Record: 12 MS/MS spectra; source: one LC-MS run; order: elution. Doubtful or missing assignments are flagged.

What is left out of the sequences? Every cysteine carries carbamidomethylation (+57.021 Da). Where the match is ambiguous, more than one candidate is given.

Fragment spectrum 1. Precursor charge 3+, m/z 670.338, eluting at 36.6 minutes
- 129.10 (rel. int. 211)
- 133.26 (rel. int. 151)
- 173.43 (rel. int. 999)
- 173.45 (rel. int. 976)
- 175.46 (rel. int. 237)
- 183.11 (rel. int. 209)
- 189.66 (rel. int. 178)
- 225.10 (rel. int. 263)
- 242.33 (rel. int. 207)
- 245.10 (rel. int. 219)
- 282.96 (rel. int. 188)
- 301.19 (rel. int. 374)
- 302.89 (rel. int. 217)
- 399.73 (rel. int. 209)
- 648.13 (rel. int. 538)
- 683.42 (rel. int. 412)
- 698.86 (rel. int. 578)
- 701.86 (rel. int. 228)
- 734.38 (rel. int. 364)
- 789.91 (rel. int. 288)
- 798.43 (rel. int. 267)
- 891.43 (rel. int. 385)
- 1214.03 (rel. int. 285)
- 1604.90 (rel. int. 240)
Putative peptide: unknown
Precursor neutral mass: 2007.992 Da

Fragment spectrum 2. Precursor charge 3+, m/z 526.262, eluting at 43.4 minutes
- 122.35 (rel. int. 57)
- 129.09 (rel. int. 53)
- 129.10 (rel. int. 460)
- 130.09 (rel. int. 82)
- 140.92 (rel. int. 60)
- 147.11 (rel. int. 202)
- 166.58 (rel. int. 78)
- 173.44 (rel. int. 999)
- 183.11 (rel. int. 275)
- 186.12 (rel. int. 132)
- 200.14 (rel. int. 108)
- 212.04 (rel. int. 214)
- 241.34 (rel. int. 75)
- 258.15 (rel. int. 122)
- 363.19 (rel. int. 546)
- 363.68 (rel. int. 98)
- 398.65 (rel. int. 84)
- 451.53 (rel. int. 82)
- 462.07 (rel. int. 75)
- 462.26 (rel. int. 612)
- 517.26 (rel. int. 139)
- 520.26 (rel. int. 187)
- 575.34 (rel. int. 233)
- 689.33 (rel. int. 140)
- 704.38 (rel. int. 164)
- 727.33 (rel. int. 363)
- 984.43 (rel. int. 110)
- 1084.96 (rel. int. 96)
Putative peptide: QVGKESDEEIVSEK - 0.90
Precursor neutral mass: 1575.764 Da
Fragment ions: 462.26 is y4, 363.19 is y3, 129.10 is y1-H2O, 727.33 is b7-NH3, 575.34 is y5, 147.11 is y1, 520.26 is precursor-H2O 3+, 704.38 is y6, 186.12 is int. GK, 258.15 is y2-H2O, 984.43 is b9-H2O, 200.14 is a2, 363.68 is b7-H2O 2+, 130.09 is y1-NH3

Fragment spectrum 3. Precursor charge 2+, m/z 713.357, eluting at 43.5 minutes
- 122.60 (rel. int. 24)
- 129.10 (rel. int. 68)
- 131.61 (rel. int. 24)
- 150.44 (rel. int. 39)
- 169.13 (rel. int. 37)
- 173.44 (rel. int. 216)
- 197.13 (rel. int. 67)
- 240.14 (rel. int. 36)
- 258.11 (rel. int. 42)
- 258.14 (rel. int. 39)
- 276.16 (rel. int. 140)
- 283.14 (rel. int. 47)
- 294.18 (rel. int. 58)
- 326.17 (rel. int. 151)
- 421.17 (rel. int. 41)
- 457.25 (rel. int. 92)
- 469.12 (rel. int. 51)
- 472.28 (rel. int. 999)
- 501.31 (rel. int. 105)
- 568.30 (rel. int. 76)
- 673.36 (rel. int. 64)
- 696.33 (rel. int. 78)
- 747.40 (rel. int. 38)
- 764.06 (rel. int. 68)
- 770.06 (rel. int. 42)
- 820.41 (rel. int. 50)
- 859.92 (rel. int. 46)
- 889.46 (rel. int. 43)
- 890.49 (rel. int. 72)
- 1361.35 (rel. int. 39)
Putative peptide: KSALAQYQEMEK - 0.60
Precursor neutral mass: 1424.699 Da
Fragment ions: 276.16 is y2, 890.49 is b8, 129.10 is y1-H2O, 258.14 is y2-H2O

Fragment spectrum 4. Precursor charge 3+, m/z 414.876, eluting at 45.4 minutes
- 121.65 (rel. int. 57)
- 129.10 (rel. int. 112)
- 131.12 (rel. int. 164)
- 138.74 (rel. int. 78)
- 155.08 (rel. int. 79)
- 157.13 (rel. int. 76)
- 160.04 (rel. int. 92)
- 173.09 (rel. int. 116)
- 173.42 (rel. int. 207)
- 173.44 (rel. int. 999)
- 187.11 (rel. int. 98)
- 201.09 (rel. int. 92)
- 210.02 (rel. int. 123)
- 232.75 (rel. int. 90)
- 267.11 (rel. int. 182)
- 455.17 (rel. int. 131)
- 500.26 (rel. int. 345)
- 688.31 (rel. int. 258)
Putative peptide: no peptide assigned
Precursor neutral mass: 1241.606 Da

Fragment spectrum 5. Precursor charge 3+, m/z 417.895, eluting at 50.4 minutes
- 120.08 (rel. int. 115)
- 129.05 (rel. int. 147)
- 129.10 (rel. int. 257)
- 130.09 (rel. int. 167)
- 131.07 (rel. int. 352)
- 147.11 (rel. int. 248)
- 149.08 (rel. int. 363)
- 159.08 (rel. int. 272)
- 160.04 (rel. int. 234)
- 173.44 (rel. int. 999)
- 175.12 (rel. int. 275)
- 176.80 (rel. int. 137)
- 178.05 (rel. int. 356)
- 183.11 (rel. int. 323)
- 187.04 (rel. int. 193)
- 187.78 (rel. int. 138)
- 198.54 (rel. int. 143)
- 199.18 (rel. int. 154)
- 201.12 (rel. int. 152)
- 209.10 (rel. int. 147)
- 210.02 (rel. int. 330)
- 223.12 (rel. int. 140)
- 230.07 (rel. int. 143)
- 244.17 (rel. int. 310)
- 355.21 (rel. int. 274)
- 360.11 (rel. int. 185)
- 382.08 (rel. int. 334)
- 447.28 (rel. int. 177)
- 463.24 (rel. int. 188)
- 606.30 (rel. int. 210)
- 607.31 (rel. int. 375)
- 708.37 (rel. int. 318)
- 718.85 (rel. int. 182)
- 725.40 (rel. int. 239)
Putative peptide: unknown
Precursor neutral mass: 1250.663 Da

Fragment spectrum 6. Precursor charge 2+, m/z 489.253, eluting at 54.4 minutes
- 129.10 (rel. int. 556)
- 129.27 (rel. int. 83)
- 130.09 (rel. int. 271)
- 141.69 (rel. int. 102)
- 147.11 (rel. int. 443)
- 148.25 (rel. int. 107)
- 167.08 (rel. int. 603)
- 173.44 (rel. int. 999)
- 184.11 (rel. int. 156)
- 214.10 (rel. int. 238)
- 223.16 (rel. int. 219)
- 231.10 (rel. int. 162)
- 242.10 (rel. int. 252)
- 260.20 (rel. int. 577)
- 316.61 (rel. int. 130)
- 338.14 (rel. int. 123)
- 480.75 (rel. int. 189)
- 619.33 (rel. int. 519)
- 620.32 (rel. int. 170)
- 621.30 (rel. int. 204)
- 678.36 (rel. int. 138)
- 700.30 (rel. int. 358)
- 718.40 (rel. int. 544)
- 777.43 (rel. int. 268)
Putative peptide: QMVETELK - 0.90
Precursor neutral mass: 976.491 Da
Fragment ions: 260.20 is y2, 129.10 is y1-H2O, 718.40 is y6, 619.33 is y5, 147.11 is y1, 700.30 is b6-H2O, 130.09 is y1-NH3, 242.10 is b2-H2O, 231.10 is int. ET

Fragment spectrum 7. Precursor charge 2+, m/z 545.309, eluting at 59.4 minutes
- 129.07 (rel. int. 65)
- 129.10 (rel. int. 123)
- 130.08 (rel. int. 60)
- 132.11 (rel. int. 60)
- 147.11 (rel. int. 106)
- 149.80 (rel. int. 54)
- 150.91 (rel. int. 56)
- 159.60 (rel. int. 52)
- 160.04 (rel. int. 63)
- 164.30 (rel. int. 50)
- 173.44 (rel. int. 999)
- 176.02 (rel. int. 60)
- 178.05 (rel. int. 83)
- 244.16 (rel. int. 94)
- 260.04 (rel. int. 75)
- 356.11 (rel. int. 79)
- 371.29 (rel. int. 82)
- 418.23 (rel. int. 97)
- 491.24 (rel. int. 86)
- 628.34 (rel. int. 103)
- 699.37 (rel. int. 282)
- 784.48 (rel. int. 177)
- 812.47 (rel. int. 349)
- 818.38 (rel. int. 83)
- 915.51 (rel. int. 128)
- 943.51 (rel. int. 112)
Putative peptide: RTQLEALMK - 0.85
Precursor neutral mass: 1088.603 Da
Fragment ions: 812.47 is b7, 699.37 is b6, 915.51 is y8-H2O, 129.10 is y1-H2O, 943.51 is b8, 147.11 is y1, 628.34 is b5, 130.08 is y1-NH3

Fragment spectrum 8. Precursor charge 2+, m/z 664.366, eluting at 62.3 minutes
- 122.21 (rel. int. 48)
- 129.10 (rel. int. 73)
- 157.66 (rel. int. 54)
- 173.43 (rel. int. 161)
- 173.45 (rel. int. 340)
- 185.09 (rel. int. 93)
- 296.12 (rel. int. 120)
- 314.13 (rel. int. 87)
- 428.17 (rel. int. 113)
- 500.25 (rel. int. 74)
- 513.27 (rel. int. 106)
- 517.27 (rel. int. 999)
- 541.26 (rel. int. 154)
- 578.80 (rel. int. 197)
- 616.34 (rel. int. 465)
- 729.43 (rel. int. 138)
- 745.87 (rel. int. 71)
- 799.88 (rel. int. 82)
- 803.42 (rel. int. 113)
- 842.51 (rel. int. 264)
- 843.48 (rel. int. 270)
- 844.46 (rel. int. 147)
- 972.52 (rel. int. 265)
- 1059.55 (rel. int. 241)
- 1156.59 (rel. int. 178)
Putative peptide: LELQDVPEKTR - 0.80
Precursor neutral mass: 1326.717 Da
Fragment ions: 972.52 is y8, 844.46 is y7, 729.43 is y6
Likely also present: ATPSENLVPSSAR (2+, m/z 664.84): 517.27 is y5, 616.34 is y6, 1059.55 is y10, 1156.59 is y11

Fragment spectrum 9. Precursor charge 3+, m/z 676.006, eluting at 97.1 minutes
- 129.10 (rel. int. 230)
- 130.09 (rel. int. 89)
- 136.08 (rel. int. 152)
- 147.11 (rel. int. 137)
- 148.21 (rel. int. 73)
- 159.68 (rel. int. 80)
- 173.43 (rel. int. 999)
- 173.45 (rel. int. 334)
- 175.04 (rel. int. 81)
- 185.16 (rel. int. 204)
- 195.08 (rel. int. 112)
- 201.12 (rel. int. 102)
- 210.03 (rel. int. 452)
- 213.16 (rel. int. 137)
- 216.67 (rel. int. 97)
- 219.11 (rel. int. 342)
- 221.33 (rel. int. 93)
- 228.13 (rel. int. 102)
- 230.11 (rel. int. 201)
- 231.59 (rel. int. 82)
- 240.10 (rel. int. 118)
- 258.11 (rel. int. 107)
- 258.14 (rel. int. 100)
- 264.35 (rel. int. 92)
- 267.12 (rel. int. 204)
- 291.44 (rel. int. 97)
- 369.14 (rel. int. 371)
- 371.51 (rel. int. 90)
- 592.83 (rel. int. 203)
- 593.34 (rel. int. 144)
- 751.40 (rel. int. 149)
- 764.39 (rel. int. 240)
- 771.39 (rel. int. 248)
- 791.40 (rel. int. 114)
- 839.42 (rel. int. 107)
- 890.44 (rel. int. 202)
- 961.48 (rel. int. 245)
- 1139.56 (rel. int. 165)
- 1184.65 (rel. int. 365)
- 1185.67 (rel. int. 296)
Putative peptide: QEQVTTAVAHAVEQQMQK - 0.90
Precursor neutral mass: 2024.996 Da
Fragment ions: 369.14 is b3-NH3, 771.39 is y14 2+, 961.48 is y8, 129.10 is y1-H2O, 890.44 is y7, 230.11 is a2, 147.11 is y1, 240.10 is b2-H2O, 839.42 is b8-H2O, 258.11 is b2, 130.09 is y1-NH3

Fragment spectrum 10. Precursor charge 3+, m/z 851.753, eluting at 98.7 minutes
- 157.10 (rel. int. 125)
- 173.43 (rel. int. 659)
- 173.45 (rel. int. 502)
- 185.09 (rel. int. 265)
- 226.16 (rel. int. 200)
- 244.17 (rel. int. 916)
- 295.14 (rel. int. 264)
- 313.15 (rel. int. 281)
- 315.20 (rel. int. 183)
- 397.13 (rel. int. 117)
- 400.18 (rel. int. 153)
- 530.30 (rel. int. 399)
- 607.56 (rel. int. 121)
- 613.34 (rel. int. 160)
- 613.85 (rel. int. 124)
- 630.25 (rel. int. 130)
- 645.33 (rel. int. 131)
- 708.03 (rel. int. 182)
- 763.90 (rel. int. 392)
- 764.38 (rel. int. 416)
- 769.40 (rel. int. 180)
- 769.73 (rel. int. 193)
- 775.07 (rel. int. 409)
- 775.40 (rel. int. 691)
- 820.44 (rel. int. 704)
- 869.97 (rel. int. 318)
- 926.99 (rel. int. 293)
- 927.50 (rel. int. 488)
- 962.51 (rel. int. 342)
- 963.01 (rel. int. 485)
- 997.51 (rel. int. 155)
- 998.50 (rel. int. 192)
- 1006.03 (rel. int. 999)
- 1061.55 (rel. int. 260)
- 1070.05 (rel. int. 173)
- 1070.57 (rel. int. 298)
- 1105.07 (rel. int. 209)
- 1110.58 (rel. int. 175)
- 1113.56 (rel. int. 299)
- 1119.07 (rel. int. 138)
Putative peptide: unknown
Precursor neutral mass: 2552.237 Da

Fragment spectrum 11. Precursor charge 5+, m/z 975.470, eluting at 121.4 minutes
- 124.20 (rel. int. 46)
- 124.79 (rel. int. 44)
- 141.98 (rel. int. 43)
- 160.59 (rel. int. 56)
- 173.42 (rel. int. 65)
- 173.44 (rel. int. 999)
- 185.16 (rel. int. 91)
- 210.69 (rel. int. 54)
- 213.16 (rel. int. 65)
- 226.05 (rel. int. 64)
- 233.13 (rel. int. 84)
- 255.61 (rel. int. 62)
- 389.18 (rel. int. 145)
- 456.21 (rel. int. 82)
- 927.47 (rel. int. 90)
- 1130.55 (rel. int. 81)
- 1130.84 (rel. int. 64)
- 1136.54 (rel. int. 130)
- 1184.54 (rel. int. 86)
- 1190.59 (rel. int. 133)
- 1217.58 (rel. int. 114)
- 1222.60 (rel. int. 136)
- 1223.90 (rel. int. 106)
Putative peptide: no confident match
Precursor neutral mass: 4872.314 Da

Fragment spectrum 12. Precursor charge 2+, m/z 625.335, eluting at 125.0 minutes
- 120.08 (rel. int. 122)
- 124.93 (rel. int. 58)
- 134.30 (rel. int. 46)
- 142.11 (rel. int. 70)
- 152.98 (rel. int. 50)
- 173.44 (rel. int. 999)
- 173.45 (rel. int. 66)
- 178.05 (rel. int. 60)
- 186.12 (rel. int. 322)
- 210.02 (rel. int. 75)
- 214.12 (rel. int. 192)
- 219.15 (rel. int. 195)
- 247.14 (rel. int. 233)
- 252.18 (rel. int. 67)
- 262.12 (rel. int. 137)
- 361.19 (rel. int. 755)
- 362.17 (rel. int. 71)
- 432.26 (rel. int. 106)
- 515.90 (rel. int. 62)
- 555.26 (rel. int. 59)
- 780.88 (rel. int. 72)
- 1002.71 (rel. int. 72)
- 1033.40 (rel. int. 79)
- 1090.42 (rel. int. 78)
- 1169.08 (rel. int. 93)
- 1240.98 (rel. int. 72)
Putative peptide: not identified
Precursor neutral mass: 1248.655 Da

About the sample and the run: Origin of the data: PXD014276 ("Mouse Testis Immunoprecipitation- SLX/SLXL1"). Species: Mus musculus. Immunoprecipitation of SLX/SLXL1 from mouse testis lysate followed by mass spectrometry. Testes from wild type, Slx knockout, Slxl1 knockout and double knockout males were compared to identify interacting proteins. Sample conditions: material: testis lysate; treatment: SLX/SLXL1 antibody immunoprecipitation. Digestion protease: trypsin. The data were collected using HCD fragmentation.